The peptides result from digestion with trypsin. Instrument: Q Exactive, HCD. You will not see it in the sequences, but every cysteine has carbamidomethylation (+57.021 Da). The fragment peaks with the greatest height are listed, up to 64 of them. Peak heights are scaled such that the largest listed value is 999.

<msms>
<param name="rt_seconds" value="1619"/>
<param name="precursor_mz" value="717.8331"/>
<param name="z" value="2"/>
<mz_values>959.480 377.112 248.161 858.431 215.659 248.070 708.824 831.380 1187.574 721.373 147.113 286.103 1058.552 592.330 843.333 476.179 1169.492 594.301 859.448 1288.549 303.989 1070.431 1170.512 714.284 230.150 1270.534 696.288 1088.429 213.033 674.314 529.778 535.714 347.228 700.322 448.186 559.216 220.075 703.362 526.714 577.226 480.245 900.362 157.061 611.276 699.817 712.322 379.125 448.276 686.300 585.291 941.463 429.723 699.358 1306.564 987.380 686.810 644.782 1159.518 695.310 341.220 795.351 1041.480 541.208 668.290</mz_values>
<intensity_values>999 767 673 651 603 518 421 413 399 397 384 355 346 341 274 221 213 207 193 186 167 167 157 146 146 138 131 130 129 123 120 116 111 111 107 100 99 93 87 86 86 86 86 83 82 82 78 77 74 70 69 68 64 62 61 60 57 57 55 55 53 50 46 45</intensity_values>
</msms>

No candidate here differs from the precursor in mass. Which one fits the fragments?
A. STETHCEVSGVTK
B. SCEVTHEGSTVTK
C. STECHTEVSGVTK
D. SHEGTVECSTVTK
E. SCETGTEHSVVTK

The answer is B. How many b and y ions match? 7 for A, 26 for B, 7 for C, 11 for D and 13 for E.

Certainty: almost certain
Fragment ions:
m/z 959.480: y9
m/z 377.112: b3
m/z 248.161: y2
m/z 858.431: y8
m/z 248.070: b2
m/z 708.824: precursor-H2O^2+
m/z 1187.574: y11
m/z 721.373: y7
m/z 147.113: y1
m/z 1058.552: y10
m/z 592.330: y6
m/z 843.333: b7
m/z 476.179: b4
m/z 1169.492: b11-H2O
m/z 594.301: y11^2+
m/z 1288.549: b12
m/z 1070.431: b10-H2O
m/z 714.284: b6
m/z 230.150: y2-H2O
m/z 1270.534: b12-H2O
m/z 696.288: b6-H2O
m/z 1088.429: b10
m/z 674.314: y12^2+
m/z 529.778: y10^2+
m/z 535.714: b10-H2O^2+
m/z 347.228: y3
m/z 448.186: a4
m/z 559.216: b5-H2O
m/z 220.075: a2
m/z 703.362: y7-H2O
m/z 577.226: b5
m/z 480.245: y9^2+
m/z 900.362: b8
m/z 448.276: y4
m/z 585.291: y11-H2O^2+
m/z 941.463: y9-H2O
m/z 429.723: y8^2+
m/z 987.380: b9
m/z 644.782: b12^2+